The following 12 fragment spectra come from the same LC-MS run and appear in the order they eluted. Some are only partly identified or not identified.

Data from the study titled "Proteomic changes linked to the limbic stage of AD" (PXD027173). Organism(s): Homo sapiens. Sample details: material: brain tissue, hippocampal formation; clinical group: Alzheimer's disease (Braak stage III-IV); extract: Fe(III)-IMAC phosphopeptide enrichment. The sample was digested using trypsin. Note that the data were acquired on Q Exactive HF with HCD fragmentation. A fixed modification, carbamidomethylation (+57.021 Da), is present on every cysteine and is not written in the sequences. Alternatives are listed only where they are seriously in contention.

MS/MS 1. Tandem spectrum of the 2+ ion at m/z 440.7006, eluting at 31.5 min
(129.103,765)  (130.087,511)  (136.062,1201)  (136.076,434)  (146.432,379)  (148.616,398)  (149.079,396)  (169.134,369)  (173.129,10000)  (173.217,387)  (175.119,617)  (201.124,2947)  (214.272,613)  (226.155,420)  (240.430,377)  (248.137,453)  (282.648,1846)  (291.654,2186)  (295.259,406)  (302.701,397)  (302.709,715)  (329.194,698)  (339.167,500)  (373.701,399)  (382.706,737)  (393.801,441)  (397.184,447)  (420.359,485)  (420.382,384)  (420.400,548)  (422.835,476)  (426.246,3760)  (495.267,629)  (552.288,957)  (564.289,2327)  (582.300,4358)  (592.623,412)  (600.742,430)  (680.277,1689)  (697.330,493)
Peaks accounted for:
| m/z | ion |
|---|---|
| 175.119 | y1 +R |
| 329.194 | y3 +PG |
| 426.246 | y4 +P |
| 680.277 | y6 +SS(ph) |
| 397.184 | y7^2 +L |
| 201.124 | b2 +SL |
| 495.267 | y5-H3PO4 |
| 248.137 | y5-H3PO4^2 |
| 582.300 | y6-H3PO4 |
| 291.654 | y6-H3PO4^2 |
| 173.129 | a2 |
Top candidate: SLSS(ph)PPGR, 98%
Modified residues: phosphorylation on S4; Bond coverage: 5 of 7; Residues the ladder does not order: S3-S4, P6-G7

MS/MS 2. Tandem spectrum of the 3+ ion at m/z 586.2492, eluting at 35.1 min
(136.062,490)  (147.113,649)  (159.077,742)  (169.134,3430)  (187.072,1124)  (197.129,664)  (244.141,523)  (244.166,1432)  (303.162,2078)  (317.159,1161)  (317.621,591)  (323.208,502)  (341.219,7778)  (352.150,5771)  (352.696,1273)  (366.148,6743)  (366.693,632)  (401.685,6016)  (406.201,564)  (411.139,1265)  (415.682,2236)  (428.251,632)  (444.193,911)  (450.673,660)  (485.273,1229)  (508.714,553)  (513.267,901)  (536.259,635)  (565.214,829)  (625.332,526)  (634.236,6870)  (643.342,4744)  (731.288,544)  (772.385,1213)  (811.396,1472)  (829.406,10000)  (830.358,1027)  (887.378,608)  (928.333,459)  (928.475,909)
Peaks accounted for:
| m/z | ion |
|---|---|
| 147.113 | y1 +K |
| 244.166 | y2 +P |
| 341.219 | y3 +P |
| 428.251 | y4 +S |
| 485.273 | y5 +G |
| 643.342 | y7 +GT |
| 772.385 | y8 +E |
| 829.406 | y9 +G |
| 928.475 | y10 +V |
| 513.267 | y11^2 +P |
| 244.141 | b2 +SR |
| 411.139 | b3 +S(ph) |
| 565.214 | b5 +PG |
| 928.333 | b8 +S(ph)PV |
| 323.208 | y3-H2O |
| 625.332 | y7-H2O |
| 811.396 | y9-H2O |
| 406.201 | y9-H2O^2 |
| 634.236 | b6-H3PO4 |
| 317.621 | b6-H3PO4^2 |
| 731.288 | b7-H3PO4 |
| 366.148 | b7-H3PO4^2 |
| 830.358 | b8-H3PO4 |
| 415.682 | b8-H3PO4^2 |
| 887.378 | b9-H3PO4 |
| 444.193 | b9-H3PO4^2 |
| 508.714 | b10-H3PO4^2 |
| 159.077 | int(GT) |
| 169.134 | int(PV-CO) |
| 187.072 | int(GE) |
| 197.129 | int(PV) |
Top candidate: SRS(ph)PGS(ph)PVGEGTGSPPK, 90%; alternatively S(ph)RSPGS(ph)PVGEGTGSPPK, 5%
Modified residues: phosphorylation on S3 and phosphorylation on S6; Bond coverage: 13 of 16; Residues the ladder does not order: S1-R2, P4-G5, G11-T12

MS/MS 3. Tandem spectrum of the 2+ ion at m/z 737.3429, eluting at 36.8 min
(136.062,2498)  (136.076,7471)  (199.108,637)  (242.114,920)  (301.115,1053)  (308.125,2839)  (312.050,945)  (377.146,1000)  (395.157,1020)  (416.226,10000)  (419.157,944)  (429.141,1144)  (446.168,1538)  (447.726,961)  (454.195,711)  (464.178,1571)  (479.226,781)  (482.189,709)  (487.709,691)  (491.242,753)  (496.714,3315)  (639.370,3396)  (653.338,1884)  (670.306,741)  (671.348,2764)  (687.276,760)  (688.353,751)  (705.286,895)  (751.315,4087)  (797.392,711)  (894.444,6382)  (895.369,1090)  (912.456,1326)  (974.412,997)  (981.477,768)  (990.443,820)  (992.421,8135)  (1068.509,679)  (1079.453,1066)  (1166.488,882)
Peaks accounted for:
| m/z | ion |
|---|---|
| 990.443 | y8 |
| 199.108 | b2 +TP |
| 688.353 | precursor-H3PO4^2 |
Top candidate: TPSPTPQPTS(ph)PQR, 40%; alternatively TPSPTPQPT(ph)SPQR, 10%

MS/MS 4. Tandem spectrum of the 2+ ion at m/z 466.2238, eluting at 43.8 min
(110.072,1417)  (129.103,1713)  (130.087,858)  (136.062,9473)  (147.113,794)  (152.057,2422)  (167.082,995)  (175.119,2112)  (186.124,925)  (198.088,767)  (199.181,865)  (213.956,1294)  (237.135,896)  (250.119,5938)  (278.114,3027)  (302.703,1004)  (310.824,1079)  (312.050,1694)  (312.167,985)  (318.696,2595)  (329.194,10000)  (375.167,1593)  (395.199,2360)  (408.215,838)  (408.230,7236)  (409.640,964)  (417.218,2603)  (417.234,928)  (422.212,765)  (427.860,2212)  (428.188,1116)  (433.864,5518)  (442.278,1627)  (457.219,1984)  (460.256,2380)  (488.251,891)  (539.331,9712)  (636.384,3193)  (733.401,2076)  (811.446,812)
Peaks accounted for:
| m/z | ion |
|---|---|
| 175.119 | y1 +R |
| 329.194 | y3 +PG |
| 442.278 | y4 +L |
| 539.331 | y5 +P |
| 636.384 | y6 +P |
| 318.696 | y6^2 |
| 312.167 | y3-NH3 |
| 198.088 | b2-H3PO4 |
| 417.234 | precursor-H3PO4^2 |
| 457.219 | precursor-H2O^2 |
Top candidate: QS(ph)PPLPGR, 99%
Modified residues: phosphorylation on S2; Bond coverage: 5 of 7; Residues the ladder does not order: Q1-S2, P6-G7

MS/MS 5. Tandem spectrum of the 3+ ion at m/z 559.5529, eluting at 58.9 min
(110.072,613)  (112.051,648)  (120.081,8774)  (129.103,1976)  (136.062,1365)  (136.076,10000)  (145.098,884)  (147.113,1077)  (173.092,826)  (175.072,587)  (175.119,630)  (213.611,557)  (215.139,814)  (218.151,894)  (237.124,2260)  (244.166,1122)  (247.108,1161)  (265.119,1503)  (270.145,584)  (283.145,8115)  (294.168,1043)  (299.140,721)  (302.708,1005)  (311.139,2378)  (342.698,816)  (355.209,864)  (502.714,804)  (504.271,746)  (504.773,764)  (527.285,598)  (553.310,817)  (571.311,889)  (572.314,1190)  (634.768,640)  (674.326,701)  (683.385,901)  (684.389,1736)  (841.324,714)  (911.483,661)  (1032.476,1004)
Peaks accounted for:
| m/z | ion |
|---|---|
| 147.113 | y1 +K |
| 218.151 | y2 +A |
| 355.209 | y3 +H |
| 553.310 | y5 +PT |
| 311.139 | b2 +FY |
| 129.103 | y1-H2O |
| 502.714 | y10-H3PO4^2 |
| 634.768 | y12-H3PO4^2 |
| 283.145 | a2 |
| 145.098 | int(TA-CO) |
| 173.092 | int(TA) |
| 237.124 | int(YT-CO) |
| 247.108 | int(YT-H2O) |
| 265.119 | int(YT) |
| 110.072 | immonium H |
| 120.081 | immonium F |
| 136.076 | immonium Y |
Top candidate: FYYTAGS(ph)SS(ph)PTHAK, 35%; alternatively FYYTAGSS(ph)S(ph)PTHAK, 30%; alternatively FYYTAGS(ph)S(ph)SPTHAK, 10%

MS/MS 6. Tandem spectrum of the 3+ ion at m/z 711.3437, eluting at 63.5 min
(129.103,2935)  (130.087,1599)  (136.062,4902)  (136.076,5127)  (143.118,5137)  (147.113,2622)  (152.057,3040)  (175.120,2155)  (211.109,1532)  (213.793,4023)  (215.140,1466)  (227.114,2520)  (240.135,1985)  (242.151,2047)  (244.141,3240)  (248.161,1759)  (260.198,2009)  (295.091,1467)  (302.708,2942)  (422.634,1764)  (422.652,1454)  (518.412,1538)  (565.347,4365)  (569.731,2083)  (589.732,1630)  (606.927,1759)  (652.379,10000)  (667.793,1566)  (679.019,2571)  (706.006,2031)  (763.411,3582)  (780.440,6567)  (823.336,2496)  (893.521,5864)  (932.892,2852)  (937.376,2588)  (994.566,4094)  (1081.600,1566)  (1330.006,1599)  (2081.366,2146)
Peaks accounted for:
| m/z | ion |
|---|---|
| 147.113 | y1 +K |
| 260.198 | y2 +L |
| 565.347 | y5 +PAH |
| 652.379 | y6 +S |
| 780.440 | y7 +Q |
| 893.521 | y8 +L |
| 994.566 | y9 +T |
| 1081.600 | y10 +S |
| 244.141 | b2 +SR |
| 823.336 | b7 |
| 937.376 | b8 +N |
| 569.731 | b10^2 +NS |
| 129.103 | y1-H2O |
| 130.087 | y1-NH3 |
| 763.411 | y7-NH3 |
| 227.114 | b2-NH3 |
| 667.793 | b12-H2O^2 |
| 215.140 | int(TL) |
| 242.151 | int(LQ) |
Top candidate: SRPSS(ph)DLNNSTLQSPAHLK, 60%; alternatively SRPS(ph)SDLNNSTLQSPAHLK, 40%

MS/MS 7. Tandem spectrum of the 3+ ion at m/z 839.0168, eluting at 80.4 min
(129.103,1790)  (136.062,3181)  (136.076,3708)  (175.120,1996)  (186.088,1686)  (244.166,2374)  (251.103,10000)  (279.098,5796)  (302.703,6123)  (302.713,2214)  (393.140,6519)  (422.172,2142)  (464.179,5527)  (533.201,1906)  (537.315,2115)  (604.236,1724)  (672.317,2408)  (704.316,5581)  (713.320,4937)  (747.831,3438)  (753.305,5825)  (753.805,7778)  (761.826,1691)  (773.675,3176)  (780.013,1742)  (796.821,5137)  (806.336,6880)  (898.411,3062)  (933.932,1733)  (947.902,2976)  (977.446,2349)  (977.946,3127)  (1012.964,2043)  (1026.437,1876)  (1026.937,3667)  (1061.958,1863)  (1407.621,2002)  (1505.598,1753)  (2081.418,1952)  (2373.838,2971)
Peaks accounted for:
| m/z | ion |
|---|---|
| 175.120 | y1 +R |
| 537.315 | y4 +KFS |
| 1505.598 | y12 |
| 753.305 | y12^2 |
| 796.821 | y13^2 +S |
| 1026.437 | y18^2 |
| 1061.958 | y19^2 +A |
| 279.098 | b2 +DY |
| 393.140 | b3 +N |
| 464.179 | b4 +A |
| 1407.621 | y12-H3PO4 |
| 704.316 | y12-H3PO4^2 |
| 747.831 | y13-H3PO4^2 |
| 898.411 | y16-H3PO4^2 |
| 933.932 | y17-H3PO4^2 |
| 977.446 | y18-H3PO4^2 |
| 1012.964 | y19-H3PO4^2 |
| 533.201 | b5-H2O |
| 604.236 | b6-H2O |
| 251.103 | a2 |
| 186.088 | int(NA) |
| 136.076 | immonium Y |
| 753.805 | y12^2 M+1 |
| 977.946 | y18-H3PO4^2 M+1 |
| 1026.937 | y18^2 M+1 |
Top candidate: DYNASASTISPPSS(ph)M(ox)EEDKFSR, 45%; alternatively DYNASASTISPPS(ph)SM(ox)EEDKFSR, 40%

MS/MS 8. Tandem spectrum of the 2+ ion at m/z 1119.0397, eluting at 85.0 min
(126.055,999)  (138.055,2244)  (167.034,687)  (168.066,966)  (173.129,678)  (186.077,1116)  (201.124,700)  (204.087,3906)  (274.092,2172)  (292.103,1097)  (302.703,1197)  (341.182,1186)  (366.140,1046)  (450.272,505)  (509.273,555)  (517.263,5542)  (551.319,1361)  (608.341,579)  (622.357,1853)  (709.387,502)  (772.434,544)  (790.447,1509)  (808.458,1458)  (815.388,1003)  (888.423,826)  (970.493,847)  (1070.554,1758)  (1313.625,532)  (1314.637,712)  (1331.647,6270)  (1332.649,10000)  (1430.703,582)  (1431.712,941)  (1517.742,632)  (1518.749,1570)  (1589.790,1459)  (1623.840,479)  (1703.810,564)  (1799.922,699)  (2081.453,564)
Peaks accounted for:
| m/z | ion |
|---|---|
| 517.263 | y5 |
| 1331.647 | y14 |
| 1430.703 | y15 +V |
| 1517.742 | y16 +S |
| 201.124 | b2 +TV |
| 1313.625 | y14-H2O |
| 341.182 | b4-H3PO4 |
| 551.319 | b6-H3PO4 |
| 622.357 | b7-H3PO4 |
| 709.387 | b8-H3PO4 |
| 808.458 | b9-H3PO4 |
| 888.423 | b9-H2O |
| 173.129 | a2 |
| 1314.637 | y14-H2O M+1 |
| 1332.649 | y14 M+1 |
| 1431.712 | y15 M+1 |
Top candidate: TVGT(ph)PIASVPGSTNTGTVPGSEK, 85%
Modified residues: phosphorylation on T4; Bond coverage: 5 of 22; Residues the ladder does not order: T1-V2, G3-A7, P10-V18, P19-K23

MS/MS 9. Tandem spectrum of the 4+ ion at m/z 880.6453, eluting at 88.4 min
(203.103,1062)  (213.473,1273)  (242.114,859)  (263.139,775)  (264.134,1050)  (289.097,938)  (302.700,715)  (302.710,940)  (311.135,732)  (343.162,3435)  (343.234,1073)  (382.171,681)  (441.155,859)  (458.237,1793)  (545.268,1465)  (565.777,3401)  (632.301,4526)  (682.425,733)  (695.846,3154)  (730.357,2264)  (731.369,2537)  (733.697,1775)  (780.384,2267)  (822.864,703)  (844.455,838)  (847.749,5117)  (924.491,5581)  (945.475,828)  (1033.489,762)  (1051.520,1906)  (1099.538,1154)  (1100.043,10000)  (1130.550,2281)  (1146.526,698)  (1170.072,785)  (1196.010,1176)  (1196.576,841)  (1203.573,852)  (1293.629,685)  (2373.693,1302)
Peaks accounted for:
| m/z | ion |
|---|---|
| 458.237 | y4 |
| 545.268 | y5 +S |
| 632.301 | y6 +S |
| 731.369 | y7 +V |
| 1033.489 | y11 |
| 1130.550 | y12 +P |
| 565.777 | y12^2 |
| 924.491 | b10 |
| 264.134 | y5-H2O^2 |
| 1146.526 | b25-H3PO4^2 |
| 242.114 | int(PSG) |
| 343.162 | int(DAVG) |
Top candidate: SAGRPDAVGLPGPGGS(ph)EDTASDVSEPSGSAVSSPGER, 20%; alternatively SAGRPDAVGLPGPGGSEDTAS(ph)DVSEPSGSAVSSPGER, 15%; alternatively SAGRPDAVGLPGPGGSEDTASDVS(ph)EPSGSAVSSPGER, 15%; alternatively SAGRPDAVGLPGPGGSEDT(ph)ASDVSEPSGSAVSSPGER, 10%

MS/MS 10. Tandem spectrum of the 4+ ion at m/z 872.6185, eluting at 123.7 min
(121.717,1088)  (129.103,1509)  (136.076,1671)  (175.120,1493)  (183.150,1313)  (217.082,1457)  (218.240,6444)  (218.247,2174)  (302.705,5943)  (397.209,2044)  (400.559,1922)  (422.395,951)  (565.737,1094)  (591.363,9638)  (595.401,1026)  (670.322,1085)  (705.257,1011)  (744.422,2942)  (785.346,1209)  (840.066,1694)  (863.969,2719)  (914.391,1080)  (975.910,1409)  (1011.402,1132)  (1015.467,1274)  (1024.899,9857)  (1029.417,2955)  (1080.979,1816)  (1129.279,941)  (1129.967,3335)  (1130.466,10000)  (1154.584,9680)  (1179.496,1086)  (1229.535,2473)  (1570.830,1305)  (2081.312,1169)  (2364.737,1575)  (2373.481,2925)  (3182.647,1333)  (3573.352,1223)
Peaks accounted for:
| m/z | ion |
|---|---|
| 397.209 | y3 +YSK |
| 670.322 | y5 +SW |
| 785.346 | y6 +D |
| 914.391 | y7 +E |
| 1029.417 | y8 +D |
| 1130.466 | y9 +T |
| 565.737 | y9^2 |
| 1229.535 | y10 +V |
| 1024.899 | b18^2 |
| 1129.967 | b20^2 +PL |
| 1179.496 | b21^2 +V |
| 129.103 | y1-H2O |
| 1011.402 | y8-H2O |
| 975.910 | b18-H3PO4^2 |
| 1080.979 | b20-H3PO4^2 |
| 217.082 | int(ES) |
| 136.076 | immonium Y |
Top candidate: HS(ph)AESSTSEDNSPEHPYLPLVTDEDSWYSK, 25%; alternatively HSAESSTSEDNS(ph)PEHPYLPLVTDEDSWYSK, 25%; alternatively HSAES(ph)STSEDNSPEHPYLPLVTDEDSWYSK, 15%; alternatively HSAESS(ph)TSEDNSPEHPYLPLVTDEDSWYSK, 10%

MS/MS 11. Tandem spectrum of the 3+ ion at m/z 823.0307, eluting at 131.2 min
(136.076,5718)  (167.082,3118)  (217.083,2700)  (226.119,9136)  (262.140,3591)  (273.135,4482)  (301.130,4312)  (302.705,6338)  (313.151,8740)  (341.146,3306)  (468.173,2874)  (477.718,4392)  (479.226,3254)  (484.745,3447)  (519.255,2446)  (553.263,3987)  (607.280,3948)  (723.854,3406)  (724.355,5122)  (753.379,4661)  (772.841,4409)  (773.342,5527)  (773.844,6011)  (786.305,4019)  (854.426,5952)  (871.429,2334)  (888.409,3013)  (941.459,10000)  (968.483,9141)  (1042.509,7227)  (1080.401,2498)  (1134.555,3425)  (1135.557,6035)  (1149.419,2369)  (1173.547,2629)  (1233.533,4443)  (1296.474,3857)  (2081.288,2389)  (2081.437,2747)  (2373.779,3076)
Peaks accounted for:
| m/z | ion |
|---|---|
| 871.429 | y7 |
| 968.483 | y8 +P |
| 484.745 | y8^2 |
| 772.841 | y13^2 |
| 301.130 | b2 +NW |
| 519.255 | y9-H3PO4^2 |
| 1134.555 | y10-H3PO4 |
| 723.854 | y13-H3PO4^2 |
| 273.135 | a2 |
| 313.151 | int(PQS) |
| 136.076 | immonium Y |
| 724.355 | y13-H3PO4^2 M+1 |
| 773.342 | y13^2 M+1 |
| 773.844 | y13^2 M+2 |
Top candidate: NWYQSMIPQSPS(ph)PPLDEQNR, 85%
Modified residues: phosphorylation on S12; Bond coverage: 4 of 19; Residues the ladder does not order: N1-W2, Y3-I7, P8-S12, P14-R20

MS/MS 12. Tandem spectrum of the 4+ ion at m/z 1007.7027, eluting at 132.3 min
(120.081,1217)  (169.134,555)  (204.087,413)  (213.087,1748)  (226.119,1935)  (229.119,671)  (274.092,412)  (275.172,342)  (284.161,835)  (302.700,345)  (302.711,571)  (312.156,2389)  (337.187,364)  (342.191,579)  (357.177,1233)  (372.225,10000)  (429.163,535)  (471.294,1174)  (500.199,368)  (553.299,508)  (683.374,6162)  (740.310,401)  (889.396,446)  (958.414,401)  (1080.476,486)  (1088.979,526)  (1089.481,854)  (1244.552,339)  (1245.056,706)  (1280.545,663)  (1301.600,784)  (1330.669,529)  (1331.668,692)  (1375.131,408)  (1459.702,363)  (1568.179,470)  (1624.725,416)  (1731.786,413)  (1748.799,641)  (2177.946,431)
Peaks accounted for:
| m/z | ion |
|---|---|
| 275.172 | y2 +QK |
| 372.225 | y3 +P |
| 471.294 | y4 +V |
| 683.374 | y6 +PD |
| 342.191 | y6^2 |
| 1280.545 | y11 |
| 229.119 | b2 +VE |
| 357.177 | b3 +Q |
| 553.299 | b5 +PV |
| 1330.669 | b12 |
| 1459.702 | b13 +E |
| 1748.799 | b16 +DSS |
| 1088.979 | b20^2 |
| 1244.552 | b23^2 +PVD |
| 1731.786 | b16-NH3 |
| 1080.476 | b20-NH3^2 |
| 213.087 | int(PD) |
| 226.119 | int(QP) |
| 312.156 | int(VPD) |
| 429.163 | int(PDSE) |
| 120.081 | immonium F |
| 1089.481 | b20^2 M+1 |
| 1245.056 | b23^2 M+1 |
| 1331.668 | b12 M+1 |
Top candidate: VEQPVPDHSELVEDSSPDSEPVDLFSDDS(ph)IPDVPQK, 45%; alternatively VEQPVPDHSELVEDSSPDSEPVDLFS(ph)DDSIPDVPQK, 45%